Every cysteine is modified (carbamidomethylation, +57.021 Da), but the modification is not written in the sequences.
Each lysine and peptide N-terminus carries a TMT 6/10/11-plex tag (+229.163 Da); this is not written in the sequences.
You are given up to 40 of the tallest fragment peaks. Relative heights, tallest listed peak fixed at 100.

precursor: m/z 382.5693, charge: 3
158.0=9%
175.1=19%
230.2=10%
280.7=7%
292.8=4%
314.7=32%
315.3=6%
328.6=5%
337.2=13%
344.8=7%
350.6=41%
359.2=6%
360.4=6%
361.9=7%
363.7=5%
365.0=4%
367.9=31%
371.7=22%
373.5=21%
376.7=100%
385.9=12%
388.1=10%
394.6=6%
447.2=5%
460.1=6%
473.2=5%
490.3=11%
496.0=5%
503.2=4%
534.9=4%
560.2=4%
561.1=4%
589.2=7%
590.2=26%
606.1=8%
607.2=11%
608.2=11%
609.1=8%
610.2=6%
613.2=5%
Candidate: EGGSIPK, 0.80; or another sequence or form, 0.20
Precursor neutral mass: 1144.686 Da
Annotation:
mz,ion
280.7,b4++
337.2,y4++ or b5++
388.1,a2+
560.2,b4+

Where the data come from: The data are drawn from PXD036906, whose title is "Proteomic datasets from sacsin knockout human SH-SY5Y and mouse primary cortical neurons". Material from Mus musculus was analysed. Proteins were subjected to digestion with trypsin. Ions fragmented via CID. Fragment m/z values are accurate only to about 0.5.